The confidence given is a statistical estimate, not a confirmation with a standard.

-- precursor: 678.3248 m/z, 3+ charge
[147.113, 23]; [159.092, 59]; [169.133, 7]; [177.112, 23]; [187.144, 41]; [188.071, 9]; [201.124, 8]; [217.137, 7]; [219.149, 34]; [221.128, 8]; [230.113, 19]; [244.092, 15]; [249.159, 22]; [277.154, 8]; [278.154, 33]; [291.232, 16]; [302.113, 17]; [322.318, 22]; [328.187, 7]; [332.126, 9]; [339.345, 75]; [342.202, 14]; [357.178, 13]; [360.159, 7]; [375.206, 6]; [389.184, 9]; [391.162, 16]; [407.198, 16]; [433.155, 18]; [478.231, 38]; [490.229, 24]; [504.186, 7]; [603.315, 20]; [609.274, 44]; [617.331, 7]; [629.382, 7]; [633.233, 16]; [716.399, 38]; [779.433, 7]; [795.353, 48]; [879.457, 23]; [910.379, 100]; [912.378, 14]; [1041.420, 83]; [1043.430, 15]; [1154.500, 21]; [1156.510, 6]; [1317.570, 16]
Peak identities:
- 147.113: y1 +K
- 278.154: y2 +M
- 407.198: y3 +E
- 478.231: y4 +A
- 609.274: y5 +M
- 795.353: y6 +W
- 910.379: y7 +D
- 1041.420: y8 +M
- 1154.500: y9 +L
- 1317.570: y10 +Y
- 375.206: b3 +VFQ
- 490.229: b4 +D
- 603.315: b5 +L
- 716.399: b6 +L
- 879.457: b7 +Y
- 389.184: y3-H2O
- 219.149: a2
- 244.092: QD internal
- 249.159: LY-CO internal
- 277.154: LY internal
- 302.113: DW internal
- 332.126: MAE internal
- 342.202: DLL internal
- 357.178: QDL internal
- 360.159: LMD internal
- 391.162: FQD internal
- 433.155: MDW internal
- 159.092: imm. W
Suggested sequence: VFQDLLYLMDWMAEMK (99%)
Mods: none | Formula: C94H141N19O25S3 | Precursor mass error: +0.9 ppm | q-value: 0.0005 | Protein match: Spectrin beta chain (Sptbn2, Q68FG2) | Protein's organism: Mus musculus | Order not shown by the fragments: V1-Q3

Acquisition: Biological source: Mus musculus. Cleavage enzyme: trypsin. Instrument = Q Exactive.